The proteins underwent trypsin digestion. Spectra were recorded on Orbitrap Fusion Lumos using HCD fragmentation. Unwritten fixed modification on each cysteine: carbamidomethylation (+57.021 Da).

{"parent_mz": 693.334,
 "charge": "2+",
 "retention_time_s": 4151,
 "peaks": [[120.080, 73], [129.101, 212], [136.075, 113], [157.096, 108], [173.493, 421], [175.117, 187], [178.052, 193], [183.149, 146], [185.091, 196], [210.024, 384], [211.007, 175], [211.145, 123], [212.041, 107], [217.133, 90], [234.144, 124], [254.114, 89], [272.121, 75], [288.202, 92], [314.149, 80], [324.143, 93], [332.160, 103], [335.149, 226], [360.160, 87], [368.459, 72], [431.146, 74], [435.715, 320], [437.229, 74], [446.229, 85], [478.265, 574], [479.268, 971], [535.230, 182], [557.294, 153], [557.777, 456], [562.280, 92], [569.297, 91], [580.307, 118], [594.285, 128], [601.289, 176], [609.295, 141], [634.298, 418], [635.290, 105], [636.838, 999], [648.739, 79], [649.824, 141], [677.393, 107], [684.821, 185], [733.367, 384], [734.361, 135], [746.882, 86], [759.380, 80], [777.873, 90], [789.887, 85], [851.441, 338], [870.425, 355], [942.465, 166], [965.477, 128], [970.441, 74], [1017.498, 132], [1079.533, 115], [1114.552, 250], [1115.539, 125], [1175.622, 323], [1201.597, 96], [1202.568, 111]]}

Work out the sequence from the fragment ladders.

A precursor at m/z 693.334 with charge 2+ means a neutral mass of 1384.653 Da.

y ions: C-terminus first, starting mass water plus a proton (19.018):
y1 175.117: +156.099 = R
y2 335.149: +160.032 = C(+57.02)
y4 535.230: +200.081 = possibly A + E (order not shown)
y5 634.298: +99.068 = V
y6 733.367: +99.069 = V
y7 870.425: +137.058 = H
y8 1017.498: +147.073 = F
y9 1114.552: +97.054 = P
y10 1201.597: +87.045 = S
Beyond the last y ion, up to the whole peptide (MH+): 184.06 = a gap (residues unknown)

With a proton (1.007) as the starting point, the b ladder from the N-terminus reads:
b2 185.091: +184.084 = possibly P + S (order not shown)
b3 272.121: +87.030 = S
b? 851.441: +579.320 = a gap (residues unknown)

These steps get as far as {184.084}SPFHVV{200.081}CR, leaving the gaps open.

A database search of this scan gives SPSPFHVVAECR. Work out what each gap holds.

184.084: SP, 184.085 by calculation
200.081: AE, 200.080 by calculation
Whole peptide: calculated 1384.656 Da, measured 1384.653.

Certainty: 99%
Fragment assignments: imm(F) 120.080; a2 157.096; y1 175.117; b2 185.091; b3-H2O 254.114; b3 272.121; internal-SPF-H2O 314.149; internal-SPF 332.160; y2 335.149; y7++ 435.715; y4 535.230; y9++ 557.777; y10++ 601.289; y5 634.298; b6-H2O 635.290; y11++ 649.824; p-NH3++ 684.821; y6 733.367; b7-H2O 734.361; b8 851.441; y7 870.425; y8 1017.498; y9 1114.552; y10 1201.597